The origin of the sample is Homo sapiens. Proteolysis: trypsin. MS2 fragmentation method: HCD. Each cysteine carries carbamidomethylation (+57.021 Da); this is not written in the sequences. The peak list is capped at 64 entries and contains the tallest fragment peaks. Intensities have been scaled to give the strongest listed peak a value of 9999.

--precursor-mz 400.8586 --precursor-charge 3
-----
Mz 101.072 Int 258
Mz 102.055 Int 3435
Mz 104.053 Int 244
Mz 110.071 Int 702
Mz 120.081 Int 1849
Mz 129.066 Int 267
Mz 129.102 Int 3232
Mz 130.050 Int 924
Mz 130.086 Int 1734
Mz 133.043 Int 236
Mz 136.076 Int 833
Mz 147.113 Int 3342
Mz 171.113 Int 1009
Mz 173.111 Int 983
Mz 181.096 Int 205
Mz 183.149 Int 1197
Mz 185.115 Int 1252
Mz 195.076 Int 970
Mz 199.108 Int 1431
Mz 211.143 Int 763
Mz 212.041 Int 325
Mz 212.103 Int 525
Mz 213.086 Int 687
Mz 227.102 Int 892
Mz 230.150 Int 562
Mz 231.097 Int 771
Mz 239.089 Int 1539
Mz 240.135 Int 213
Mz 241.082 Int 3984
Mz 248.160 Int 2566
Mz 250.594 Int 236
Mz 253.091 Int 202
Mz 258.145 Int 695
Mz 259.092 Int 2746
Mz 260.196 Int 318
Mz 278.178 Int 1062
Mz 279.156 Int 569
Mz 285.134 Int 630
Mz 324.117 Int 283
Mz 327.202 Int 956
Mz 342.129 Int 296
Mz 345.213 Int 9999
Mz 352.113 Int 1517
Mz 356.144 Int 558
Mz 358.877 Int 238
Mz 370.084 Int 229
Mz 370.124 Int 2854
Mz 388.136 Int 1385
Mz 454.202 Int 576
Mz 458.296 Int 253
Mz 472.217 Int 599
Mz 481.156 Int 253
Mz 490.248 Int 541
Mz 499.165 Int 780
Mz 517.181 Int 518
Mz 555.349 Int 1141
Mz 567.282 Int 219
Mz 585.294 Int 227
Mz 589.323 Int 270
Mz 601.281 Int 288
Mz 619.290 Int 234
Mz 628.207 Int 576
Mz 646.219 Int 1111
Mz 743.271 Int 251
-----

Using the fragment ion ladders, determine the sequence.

The precursor's neutral mass is 1199.554 Da, given m/z 400.8586 and charge 3+.

y ladder (C-terminus first), start = water + proton (19.018):
y1 147.113: +128.095 = K
y2 248.160: +101.047 = T
y3 345.213: +97.053 = P
y4 458.296: +113.083 = L/I
y5 555.349: +97.053 = P
Delta mass, final y ion to intact peptide (MH+): 645.21 = unidentified residues

b ladder as read from the N-terminus, with a proton (1.007) as the base:
b2 259.092: +258.085 = perhaps E + E
b3 388.136: +129.044 = E
b4 517.181: +129.045 = E
b5 646.219: +129.038 = E
b6 743.271: +97.052 = P

Partial sequence: (258.085 Da)EEEPLPTK. L stands for leucine or isoleucine, which have the same mass.

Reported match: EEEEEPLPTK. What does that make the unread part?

258.085 Da is EE, whose residues add up to 258.085.
Calculated mass 1199.556 Da; observed 1199.554 Da.

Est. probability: 0.99
Assignments: 102.06 is a1+, 129.10 is y1-H2O+, 130.09 is y1-NH3+, 147.11 is y1+, 171.11 is internal PT-CO, 173.11 is y3++, 181.10 is internal PT-H2O, 183.15 is internal PL-CO, 199.11 is internal PT, 211.14 is internal PL, 227.10 is internal EP, 230.15 is y2-H2O+, 231.10 is a2+, 241.08 is b2-H2O+, 248.16 is y2+, 259.09 is b2+, 278.18 is y5++, 327.20 is y3-H2O+, 345.21 is y3+, 356.14 is internal EEP, 370.12 is b3-H2O+, 388.14 is b3+, 458.30 is y4+, 499.17 is b4-H2O+, 517.18 is b4+, 555.35 is y5+, 628.21 is b5-H2O+, 646.22 is b5+, 743.27 is b6+